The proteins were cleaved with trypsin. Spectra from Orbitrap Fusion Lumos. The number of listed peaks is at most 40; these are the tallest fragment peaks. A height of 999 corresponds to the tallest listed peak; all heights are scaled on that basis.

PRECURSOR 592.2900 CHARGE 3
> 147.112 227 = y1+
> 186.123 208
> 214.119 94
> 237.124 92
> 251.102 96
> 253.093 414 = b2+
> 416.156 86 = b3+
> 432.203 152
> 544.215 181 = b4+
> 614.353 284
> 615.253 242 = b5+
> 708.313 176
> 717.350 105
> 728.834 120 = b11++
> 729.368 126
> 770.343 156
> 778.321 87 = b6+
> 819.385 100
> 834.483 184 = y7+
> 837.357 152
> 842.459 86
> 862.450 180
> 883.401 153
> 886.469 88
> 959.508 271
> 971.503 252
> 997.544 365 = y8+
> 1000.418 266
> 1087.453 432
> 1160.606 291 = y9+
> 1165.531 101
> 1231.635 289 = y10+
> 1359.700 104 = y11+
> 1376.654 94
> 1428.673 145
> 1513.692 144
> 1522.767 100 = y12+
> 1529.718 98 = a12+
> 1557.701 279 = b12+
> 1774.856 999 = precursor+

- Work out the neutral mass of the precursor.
  1773.848 Da = 3 × (m/z − 1.00728).

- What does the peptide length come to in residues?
  14 residues long.

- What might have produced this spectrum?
  HDYQAYYYRPVTAK
Probability: 99%
Other possibilities: n/a

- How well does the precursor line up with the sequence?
  The calculated value is m/z 592.2898, and the resulting error is +0.4 ppm.

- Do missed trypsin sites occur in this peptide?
  Missed sites: 0.

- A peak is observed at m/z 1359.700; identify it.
  The annotation at m/z 1359.700 is y11+, which stands for the last 11 residues (QAYYYRPVTAK), charge 1+.

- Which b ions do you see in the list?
  b2, b3, b4, b5, b6, b11 and b12.